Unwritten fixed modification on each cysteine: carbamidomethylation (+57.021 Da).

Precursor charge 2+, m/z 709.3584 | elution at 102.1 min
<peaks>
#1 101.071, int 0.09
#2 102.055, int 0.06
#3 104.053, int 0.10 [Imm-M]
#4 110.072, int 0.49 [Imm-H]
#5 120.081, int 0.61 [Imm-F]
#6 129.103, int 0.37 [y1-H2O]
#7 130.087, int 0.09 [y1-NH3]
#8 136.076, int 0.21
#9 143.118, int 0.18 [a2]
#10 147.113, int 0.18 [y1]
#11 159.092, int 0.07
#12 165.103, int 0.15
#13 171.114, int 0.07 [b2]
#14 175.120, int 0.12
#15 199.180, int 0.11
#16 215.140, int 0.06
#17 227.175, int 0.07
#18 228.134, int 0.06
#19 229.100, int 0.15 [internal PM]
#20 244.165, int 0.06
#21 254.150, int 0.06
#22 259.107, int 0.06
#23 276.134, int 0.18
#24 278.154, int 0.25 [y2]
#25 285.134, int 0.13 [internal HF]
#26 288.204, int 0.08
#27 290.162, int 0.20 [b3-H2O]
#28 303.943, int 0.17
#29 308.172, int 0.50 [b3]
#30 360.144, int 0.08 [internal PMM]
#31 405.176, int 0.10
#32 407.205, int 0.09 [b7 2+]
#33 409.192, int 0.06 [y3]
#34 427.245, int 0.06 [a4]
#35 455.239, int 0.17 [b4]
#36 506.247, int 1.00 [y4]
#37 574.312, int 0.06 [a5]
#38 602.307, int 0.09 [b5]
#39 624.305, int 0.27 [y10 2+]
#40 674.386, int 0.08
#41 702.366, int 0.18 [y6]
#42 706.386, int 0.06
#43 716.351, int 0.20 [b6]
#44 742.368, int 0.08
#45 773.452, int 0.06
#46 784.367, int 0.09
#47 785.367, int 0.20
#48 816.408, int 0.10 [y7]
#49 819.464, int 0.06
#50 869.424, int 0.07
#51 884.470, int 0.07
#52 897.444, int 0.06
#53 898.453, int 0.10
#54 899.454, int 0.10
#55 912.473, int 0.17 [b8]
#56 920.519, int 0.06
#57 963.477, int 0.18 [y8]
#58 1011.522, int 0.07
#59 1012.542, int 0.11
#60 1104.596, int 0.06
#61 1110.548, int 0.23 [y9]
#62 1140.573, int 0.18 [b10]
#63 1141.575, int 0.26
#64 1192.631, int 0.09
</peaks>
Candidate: GLHFFNPVPMMK
Assignment confidence: almost certain
Molecular formula: C67H100N16O14S2; Calculated mass: 1416.7046 Da; Matched intensity: 65%; Bond coverage: 10 of 11; Protein match: Hydroxyacyl-coenzyme A dehydrogenase, mitochondrial (Hadh, Q61425); Residues: 168-179; Precursor neutral mass: 1416.702 Da; Termini: one end was not made by the enzyme

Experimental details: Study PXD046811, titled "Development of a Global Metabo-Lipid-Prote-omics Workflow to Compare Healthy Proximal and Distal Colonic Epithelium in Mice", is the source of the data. The sample derives from Mus musculus. Recorded for this sample: genotype: wild type; health: healthy. Cleaved with trypsin. Recorded with HCD fragmentation (instrument: Q Exactive HF-X).